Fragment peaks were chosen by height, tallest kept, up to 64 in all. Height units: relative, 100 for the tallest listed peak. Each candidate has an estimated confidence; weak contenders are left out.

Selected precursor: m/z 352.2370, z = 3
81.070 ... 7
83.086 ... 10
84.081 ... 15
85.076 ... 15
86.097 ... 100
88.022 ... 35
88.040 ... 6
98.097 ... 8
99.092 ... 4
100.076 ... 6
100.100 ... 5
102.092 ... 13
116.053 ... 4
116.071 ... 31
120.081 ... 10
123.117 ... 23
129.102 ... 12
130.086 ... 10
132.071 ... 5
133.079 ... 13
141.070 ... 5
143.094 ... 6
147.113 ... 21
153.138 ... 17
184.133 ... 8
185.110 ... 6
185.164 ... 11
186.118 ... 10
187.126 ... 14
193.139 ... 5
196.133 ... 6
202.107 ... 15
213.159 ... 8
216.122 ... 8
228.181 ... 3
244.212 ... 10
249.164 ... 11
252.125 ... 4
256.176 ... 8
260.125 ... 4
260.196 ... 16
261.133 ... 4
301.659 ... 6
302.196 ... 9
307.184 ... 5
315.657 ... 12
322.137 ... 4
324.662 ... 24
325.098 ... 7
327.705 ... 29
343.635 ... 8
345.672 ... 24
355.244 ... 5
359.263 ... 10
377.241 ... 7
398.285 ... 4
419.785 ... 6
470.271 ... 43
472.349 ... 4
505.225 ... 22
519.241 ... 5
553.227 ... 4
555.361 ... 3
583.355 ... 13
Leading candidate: RVVDLLVIK (confidence 0.99)
Modifications: none
Chemical formula: C49H91N13O12
Explained intensity: 36%
Cleavages seen: 7 of 8
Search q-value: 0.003
Organism: Homo sapiens
Residues the ladder does not order: R1-V2
Assignments:
81.070 ... 7 (?)
83.086 ... 10 (?)
84.081 ... 15 (imm(K-NH3))
85.076 ... 15 (?)
86.097 ... 100 (imm(L/I))
88.022 ... 35 (?)
88.040 ... 6 (imm(D))
98.097 ... 8 (?)
99.092 ... 4 (?)
100.076 ... 6 (?)
100.100 ... 5 (?)
102.092 ... 13 (?)
116.053 ... 4 (?)
116.071 ... 31 (?)
120.081 ... 10 (b2-NH3(2+))
123.117 ... 23 (?)
129.102 ... 12 (y1-H2O)
130.086 ... 10 (y1-NH3)
132.071 ... 5 (?)
133.079 ... 13 (?)
141.070 ... 5 (?)
143.094 ... 6 (?)
147.113 ... 21 (y1)
153.138 ... 17 (?)
184.133 ... 8 (?)
185.110 ... 6 (?)
185.164 ... 11 (?)
186.118 ... 10 (?)
187.126 ... 14 (?)
193.139 ... 5 (?)
196.133 ... 6 (?)
202.107 ... 15 (?)
213.159 ... 8 (?)
216.122 ... 8 (?)
228.181 ... 3 (a2)
244.212 ... 10 (?)
249.164 ... 11 (?)
252.125 ... 4 (?)
256.176 ... 8 (b2)
260.125 ... 4 (?)
260.196 ... 16 (y2)
261.133 ... 4 (?)
301.659 ... 6 (?)
302.196 ... 9 (?)
307.184 ... 5 (?)
315.657 ... 12 (?)
322.137 ... 4 (?)
324.662 ... 24 (?)
325.098 ... 7 (?)
327.705 ... 29 (?)
343.635 ... 8 (?)
345.672 ... 24 (?)
355.244 ... 5 (b3)
359.263 ... 10 (y3)
377.241 ... 7 (?)
398.285 ... 4 (?)
419.785 ... 6 (?)
470.271 ... 43 (b4)
472.349 ... 4 (y4)
505.225 ... 22 (?)
519.241 ... 5 (?)
553.227 ... 4 (?)
555.361 ... 3 (a5)
583.355 ... 13 (b5)

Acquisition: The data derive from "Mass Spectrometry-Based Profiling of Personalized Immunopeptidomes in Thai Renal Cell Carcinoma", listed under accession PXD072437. organism=Homo sapiens. Experimental condition: material: kidney tumour tissue; clinical group: renal cell carcinoma; extract: HLA class I immunopeptides (W6/32 immunoprecipitation); fraction: 5. The workflow contained no protease digestion step. Spectra from Q Exactive HF.